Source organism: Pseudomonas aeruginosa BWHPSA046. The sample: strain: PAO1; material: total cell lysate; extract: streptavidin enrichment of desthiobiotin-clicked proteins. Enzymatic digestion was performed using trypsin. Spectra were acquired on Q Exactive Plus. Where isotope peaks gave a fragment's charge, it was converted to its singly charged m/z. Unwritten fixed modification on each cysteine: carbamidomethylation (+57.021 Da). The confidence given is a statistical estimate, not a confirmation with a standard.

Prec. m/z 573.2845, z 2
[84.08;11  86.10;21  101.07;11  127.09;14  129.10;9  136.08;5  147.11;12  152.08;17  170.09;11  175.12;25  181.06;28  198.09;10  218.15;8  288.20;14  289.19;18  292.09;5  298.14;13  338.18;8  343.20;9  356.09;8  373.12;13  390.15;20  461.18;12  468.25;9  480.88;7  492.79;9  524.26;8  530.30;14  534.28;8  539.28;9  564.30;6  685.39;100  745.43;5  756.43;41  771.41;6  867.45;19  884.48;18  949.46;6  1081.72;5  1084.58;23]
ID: NM(+15.99)QAPEAVAAK
Probability correct: 0.99
Monoisotopic mass: 1144.5547 Da | Precursor mass error: -0.2 ppm | Explained intensity: 58% | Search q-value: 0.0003 | Protein match: Small ribosomal subunit protein uS5 (rpsE, Q9HWF2) | Protein positions: 147-157 | Organism: Pseudomonas aeruginosa
Peak identities:
[84.08;11[immonium K-NH3]  86.10;21[none]  101.07;11[immonium Q]  127.09;14[none]  129.10;9[y1-H2O]  136.08;5[none]  147.11;12[y1]  152.08;17[none]  170.09;11[none]  175.12;25[none]  181.06;28[none]  198.09;10[b2-CH4SO]  218.15;8[y2]  288.20;14[none]  289.19;18[y3]  292.09;5[none]  298.14;13[int APE]  338.18;8[none]  343.20;9[y7 2+]  356.09;8[none]  373.12;13[b3-NH3]  390.15;20[b3]  461.18;12[b4]  468.25;9[int PEAVA]  480.88;7[none]  492.79;9[none]  524.26;8[none]  530.30;14[none]  534.28;8[none]  539.28;9[int PEAVAA]  564.30;6[none]  685.39;100[y7]  745.43;5[none]  756.43;41[y8]  771.41;6[none]  867.45;19[y9-NH3]  884.48;18[y9]  949.46;6[none]  1081.72;5[none]  1084.58;23[none]]